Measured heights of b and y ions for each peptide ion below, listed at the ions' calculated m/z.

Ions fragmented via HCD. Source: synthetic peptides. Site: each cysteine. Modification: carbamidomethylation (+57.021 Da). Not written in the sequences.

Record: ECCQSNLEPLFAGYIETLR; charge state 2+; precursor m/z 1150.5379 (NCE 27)
175.12   4 <y1+>;
288.20   3 <y2+>;
290.08   2 <b2+>;
389.25   5 <y3+>;
450.11   3 <b3+>;
518.29   9 <y4+>;
578.17   3 <b4+>;
631.38   8 <y5+>;
640.36   1 <y11++>;
665.20   4 <b5+>;
779.24   3 <b6+>;
794.44   3 <y6+>;
851.46   19 <y7+>;
892.33   12 <b7+>;
922.50   19 <y8+>;
1006.00   1 <y17++>;
1021.37   12 <b8+>;
1069.57   13 <y9+>;
1182.65   2 <y10+>;
1231.51   2 <b10+>;
1279.70   100 <y11+>;
1378.58   2 <b11+>;
1408.75   30 <y12+>;
1449.61   2 <b12+>;
1521.83   8 <y13+>;
1635.87   5 <y14+>;
1722.91   6 <y15+>;
1850.96   1 <y16+>

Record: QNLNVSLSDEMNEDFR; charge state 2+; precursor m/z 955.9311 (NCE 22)
175.12   8 <y1+>;
243.11   18 <b2+>;
322.19   21 <y2+>;
356.19   20 <b3+>;
437.21   13 <y3+>;
470.24   15 <b4+>;
566.26   9 <y4+>;
569.30   41 <b5+>;
656.34   12 <b6+>;
680.30   18 <y5+>;
769.42   17 <b7+>;
778.34   3 <y13++>;
811.34   14 <y6+>;
834.88   11 <y14++>;
856.45   7 <b8+>;
940.38   13 <y7+>;
971.48   3 <b9+>;
1055.41   28 <y8+>;
1142.44   75 <y9+>;
1231.56   4 <b11+>;
1255.53   29 <y10+>;
1342.56   100 <y11+>;
1441.63   17 <y12+>;
1555.67   13 <y13+>;
1589.67   2 <b14+>

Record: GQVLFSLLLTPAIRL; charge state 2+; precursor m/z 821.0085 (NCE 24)
186.09   15 <b2+>;
285.16   23 <b3+>;
288.20   7 <y2+>;
398.24   8 <b4+>;
545.31   16 <b5+>;
569.38   66 <y5+>;
632.34   7 <b6+>;
670.42   63 <y6+>;
745.42   8 <b7+>;
755.46   100 <b14++>;
783.51   51 <y7+>;
858.51   15 <b8+>;
896.59   36 <y8+>;
971.59   14 <b9+>;
1009.68   19 <y9+>;
1072.64   11 <b10+>;
1096.71   31 <y10+>;
1243.78   33 <y11+>;
1356.86   8 <y12+>

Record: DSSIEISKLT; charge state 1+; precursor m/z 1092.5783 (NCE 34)
120.07   1 <y1+>;
203.07   5 <b2+>;
233.15   4 <y2+>;
290.10   29 <b3+>;
361.24   28 <y3+>;
403.18   44 <b4+>;
448.28   31 <y4+>;
532.22   100 <b5+>;
561.36   9 <y5+>;
645.31   18 <b6+>;
690.40   5 <y6+>;
732.34   7 <b7+>;
803.49   1 <y7+>;
860.44   4 <b8+>;
890.52   1 <y8+>;
973.52   31 <b9+>;
977.55   1 <y9+>

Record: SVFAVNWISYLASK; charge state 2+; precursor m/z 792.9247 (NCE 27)
147.11   4 <y1+>;
187.11   36 <b2+>;
234.14   16 <y2+>;
305.18   22 <y3+>;
334.18   56 <b3+>;
405.21   66 <b4+>;
418.27   14 <y4+>;
504.28   14 <b5+>;
541.29   1 <y9++>;
581.33   13 <y5+>;
590.82   4 <y10++>;
618.32   9 <b6+>;
626.34   1 <y11++>;
668.36   50 <y6+>;
699.87   15 <y12++>;
749.41   1 <y13++>;
781.45   50 <y7+>;
804.40   7 <b7+>;
917.49   2 <b8+>;
967.52   41 <y8+>;
1004.52   1 <b9+>;
1081.57   100 <y9+>;
1167.58   1 <b10+>;
1180.64   43 <y10+>;
1251.67   30 <y11+>;
1280.67   1 <b11+>;
1351.70   1 <b12+>;
1398.74   19 <y12+>

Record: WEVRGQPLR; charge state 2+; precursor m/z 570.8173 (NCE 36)
175.12   81 <y1+>;
316.13   18 <b2+>;
363.72   3 <y6++>;
378.69   5 <b6++>;
385.26   12 <y3+>;
413.26   100 <y7++>;
427.22   6 <b7++>;
477.78   2 <y8++>;
570.34   52 <y5+>;
628.32   6 <b5+>;
756.38   26 <b6+>;
966.52   23 <b8+>

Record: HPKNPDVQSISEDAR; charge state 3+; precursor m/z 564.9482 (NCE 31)
175.12   27 <y1+>;
235.12   22 <b2+>;
246.16   65 <y2+>;
345.17   43 <b6++>;
345.67   18 <y6++>;
361.18   16 <y3+>;
394.71   17 <b7++>;
453.22   9 <y8++>;
458.74   22 <b8++>;
490.23   16 <y4+>;
502.25   16 <b9++>;
502.75   6 <y9++>;
577.26   100 <y5+>;
689.34   11 <b6+>;
690.34   39 <y6+>;
724.34   7 <b13++>;
777.37   84 <y7+>;
778.39   47 <y14++>;
788.40   13 <b7+>;
905.43   28 <y8+>;
916.46   4 <b8+>;
1004.50   8 <y9+>;
1216.58   3 <y11+>

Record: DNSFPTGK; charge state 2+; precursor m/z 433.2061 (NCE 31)
147.11   3 <y1+>;
201.62   2 <y4++>;
204.13   21 <y2+>;
230.08   21 <b2+>;
305.18   16 <y3+>;
317.11   5 <b3+>;
402.23   100 <y4+>;
549.30   16 <y5+>;
636.34   27 <y6+>;
750.38   1 <y7+>

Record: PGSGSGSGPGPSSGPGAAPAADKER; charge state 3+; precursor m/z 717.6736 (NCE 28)
155.08   5 <b2+>;
175.12   3 <y1+>;
216.63   1 <y3++>;
242.11   4 <b3+>;
299.14   5 <b4+>;
304.16   1 <y2+>;
309.66   1 <y5++>;
345.18   1 <y6++>;
386.17   6 <b5+>;
393.71   56 <y7++>;
429.23   15 <y8++>;
432.26   6 <y3+>;
443.19   2 <b6+>;
464.75   3 <y9++>;
493.26   1 <y10++>;
530.22   7 <b7+>;
541.78   31 <y11++>;
547.28   3 <y4+>;
570.29   11 <y12++>;
587.24   8 <b8+>;
613.81   5 <y13++>;
618.32   4 <y5+>;
684.29   3 <b9+>;
689.36   5 <y6+>;
705.85   7 <y15++>;
734.36   2 <y16++>;
741.32   10 <b10+>;
782.89   12 <y17++>;
786.41   100 <y7+>;
811.40   7 <y18++>;
838.37   2 <b11+>;
854.92   3 <y19++>;
857.45   20 <y8+>;
883.43   5 <y20++>;
925.40   6 <b12+>;
926.94   2 <y21++>;
928.48   5 <y9+>;
955.45   2 <y22++>;
985.51   7 <y10+>;
998.97   4 <y23++>;
1012.43   6 <b13+>;
1027.48   4 <y24++>;
1069.45   12 <b14+>;
1082.56   9 <y11+>;
1139.58   4 <y12+>;
1223.53   3 <b16+>;
1226.61   2 <y13+>;
1294.57   3 <b17+>;
1313.64   1 <y14+>;
1365.60   8 <b18+>